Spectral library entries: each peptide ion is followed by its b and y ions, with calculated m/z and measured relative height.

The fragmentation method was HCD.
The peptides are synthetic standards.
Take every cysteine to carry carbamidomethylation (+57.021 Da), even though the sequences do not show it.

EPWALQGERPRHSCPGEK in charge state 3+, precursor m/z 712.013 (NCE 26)
147.113	0.500 = y(1)
612.307	0.250 = y(10)++
705.339	0.500 = y(12)++
769.368	0.750 = y(13)++
825.910	0.750 = y(14)++
852.905	0.250 = b(14)++
861.429	0.500 = y(15)++
954.468	1.000 = y(16)++
994.463	0.750 = b(17)++

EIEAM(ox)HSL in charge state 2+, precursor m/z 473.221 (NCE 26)
110.071	0.010 = immonium H
132.102	0.110 = y(1)
219.134	0.080 = y(2)
243.134	0.220 = b(2)
287.636	0.080 = y(5)++
352.158	0.090 = y(6)++
356.193	0.310 = y(3)
372.177	0.020 = b(3)
408.700	0.060 = y(7)++
503.228	0.330 = y(4)
574.265	0.850 = y(5)
703.308	1.000 = y(6)
814.340	0.020 = b(7)
816.392	0.020 = y(7)

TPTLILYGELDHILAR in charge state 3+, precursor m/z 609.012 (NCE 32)
175.119	0.160 = y(1)
199.108	0.560 = b(2)
246.156	0.130 = y(2)
300.155	0.220 = b(3)
305.195	0.180 = y(5)++
359.240	0.280 = y(3)
362.709	0.060 = y(6)++
413.239	0.220 = b(4)
419.251	0.120 = y(7)++
472.324	0.250 = y(4)
483.772	0.050 = y(8)++
512.283	0.490 = y(9)++
526.324	0.120 = b(5)
593.814	1.000 = y(10)++
609.383	0.500 = y(5)
639.408	0.050 = b(6)
650.356	0.910 = y(11)++
706.898	0.520 = y(12)++
724.410	0.390 = y(6)
763.440	0.210 = y(13)++
813.964	0.150 = y(14)++
837.494	0.260 = y(7)
859.492	0.020 = b(8)
862.491	0.050 = y(15)++
966.537	0.110 = y(8)
988.535	0.020 = b(9)
1023.558	0.590 = y(9)
1186.621	0.430 = y(10)
1299.706	0.180 = y(11)
1412.790	0.030 = y(12)

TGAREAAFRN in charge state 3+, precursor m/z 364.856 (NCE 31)
133.061	0.020 = y(1)
159.076	0.050 = b(2)
289.162	0.030 = y(2)
386.215	0.020 = b(4)
432.228	0.030 = y(7)++
436.230	0.110 = y(3)
467.746	0.210 = y(8)++
496.257	1.000 = y(9)++
507.267	0.110 = y(4)
515.257	0.020 = b(5)
578.305	0.060 = y(5)
586.294	0.030 = b(6)
707.347	0.050 = y(6)

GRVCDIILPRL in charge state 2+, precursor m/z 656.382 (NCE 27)
132.102	0.194 = y(1)
214.130	0.065 = b(2)
385.256	0.258 = y(3)
498.340	0.161 = y(4)
588.256	1.000 = b(5)
590.835	0.323 = b(10)++
611.424	0.226 = y(5)
724.508	1.000 = y(6)
814.424	0.161 = b(7)
927.508	0.516 = b(8)
999.566	0.161 = y(8)
1098.634	0.226 = y(9)

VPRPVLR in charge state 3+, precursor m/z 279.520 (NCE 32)
175.119	0.470 = y(1)
197.128	0.140 = b(2)
225.645	0.020 = b(4)++
242.666	0.050 = y(4)++
288.203	0.110 = y(2)
320.716	0.140 = y(5)++
353.230	0.020 = b(3)
369.243	0.680 = y(6)++
387.271	0.080 = y(3)
450.282	0.240 = b(4)
484.324	1.000 = y(4)